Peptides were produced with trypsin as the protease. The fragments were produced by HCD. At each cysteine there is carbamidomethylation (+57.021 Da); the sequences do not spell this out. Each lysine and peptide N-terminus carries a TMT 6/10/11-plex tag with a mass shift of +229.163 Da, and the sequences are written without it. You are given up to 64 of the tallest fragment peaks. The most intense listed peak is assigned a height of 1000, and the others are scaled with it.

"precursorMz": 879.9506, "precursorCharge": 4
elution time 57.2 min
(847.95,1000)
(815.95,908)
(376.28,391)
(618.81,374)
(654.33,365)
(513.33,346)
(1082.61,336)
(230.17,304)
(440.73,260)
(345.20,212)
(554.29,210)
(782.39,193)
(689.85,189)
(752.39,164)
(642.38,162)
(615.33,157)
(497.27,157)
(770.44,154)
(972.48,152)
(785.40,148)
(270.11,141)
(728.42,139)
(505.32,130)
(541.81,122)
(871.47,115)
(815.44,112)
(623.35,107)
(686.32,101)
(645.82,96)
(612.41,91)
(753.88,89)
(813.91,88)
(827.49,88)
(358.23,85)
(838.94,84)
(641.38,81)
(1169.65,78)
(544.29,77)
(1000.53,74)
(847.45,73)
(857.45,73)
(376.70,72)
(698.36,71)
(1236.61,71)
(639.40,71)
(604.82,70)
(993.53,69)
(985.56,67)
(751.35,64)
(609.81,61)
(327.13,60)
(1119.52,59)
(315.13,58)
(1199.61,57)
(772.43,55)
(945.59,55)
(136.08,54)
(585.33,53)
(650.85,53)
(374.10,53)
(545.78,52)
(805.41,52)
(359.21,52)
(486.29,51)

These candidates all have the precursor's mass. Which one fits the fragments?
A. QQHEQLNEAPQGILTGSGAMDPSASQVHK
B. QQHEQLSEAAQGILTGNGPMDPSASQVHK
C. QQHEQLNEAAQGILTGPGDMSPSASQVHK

C fits best. Matched b and y ions by option: 19 for A, 15 for B and 28 for C.

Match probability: 99%
Assigned peaks: 376.28 [y1]; 513.33 [y2]; 612.41 [y3]; 827.49 [y5]; 985.56 [y7]; 1082.61 [y8]; 541.81 [y8 2+]; 1169.65 [y9]; 585.33 [y9 2+]; 650.85 [y10 2+]; 785.40 [y13 2+]; 813.91 [y14 2+]; 358.23 [b1]; 486.29 [b2]; 623.35 [b3]; 752.39 [b4]; 376.70 [b4 2+]; 440.73 [b5 2+]; 993.53 [b6]; 497.27 [b6 2+]; 554.29 [b7 2+]; 1236.61 [b8]; 618.81 [b8 2+]; 654.33 [b9 2+]; 689.85 [b10 2+]; 753.88 [b11 2+]; 782.39 [b12 2+]; 838.94 [b13 2+]; 545.78 [b7-NH3 2+]; 609.81 [b8-H2O 2+]; 645.82 [b9-NH3 2+]; 270.11 [int(PGD)]; 315.13 [int(NEA)]; 327.13 [int(GPGD)]; 230.17 [intact tag]